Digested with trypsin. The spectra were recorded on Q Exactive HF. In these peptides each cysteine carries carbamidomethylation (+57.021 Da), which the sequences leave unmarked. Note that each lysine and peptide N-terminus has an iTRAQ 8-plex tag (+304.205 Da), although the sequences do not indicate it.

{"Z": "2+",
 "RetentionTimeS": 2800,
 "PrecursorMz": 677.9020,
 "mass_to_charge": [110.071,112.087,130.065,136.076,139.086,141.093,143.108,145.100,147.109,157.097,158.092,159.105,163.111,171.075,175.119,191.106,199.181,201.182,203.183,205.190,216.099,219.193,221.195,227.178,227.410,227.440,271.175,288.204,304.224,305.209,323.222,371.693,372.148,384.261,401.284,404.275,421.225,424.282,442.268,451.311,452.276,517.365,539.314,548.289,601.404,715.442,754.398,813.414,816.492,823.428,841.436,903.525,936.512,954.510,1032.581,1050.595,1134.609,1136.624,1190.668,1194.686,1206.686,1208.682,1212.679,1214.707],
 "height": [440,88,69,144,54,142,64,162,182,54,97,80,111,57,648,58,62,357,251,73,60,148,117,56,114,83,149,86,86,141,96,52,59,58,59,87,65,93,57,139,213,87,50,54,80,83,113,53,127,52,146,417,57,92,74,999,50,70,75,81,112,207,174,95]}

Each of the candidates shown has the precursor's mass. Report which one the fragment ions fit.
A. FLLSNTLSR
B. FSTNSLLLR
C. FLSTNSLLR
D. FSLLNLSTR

B

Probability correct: 0.99
Annotated peaks: 112.087 imm R-NH3, 158.092 y1-NH3+, 175.119 y1+, 216.099 int TN, 271.175 y2-NH3+, 288.204 y2+, 384.261 y3-NH3+, 401.284 y3+, 424.282 a1+, 452.276 b1+, 539.314 b2+, 601.404 y5+, 715.442 y6+, 754.398 b4+, 816.492 y7+, 823.428 b5-H2O+, 841.436 b5+, 903.525 y8+, 936.512 b6-H2O+, 954.510 b6+, 1050.595 b7-NH3+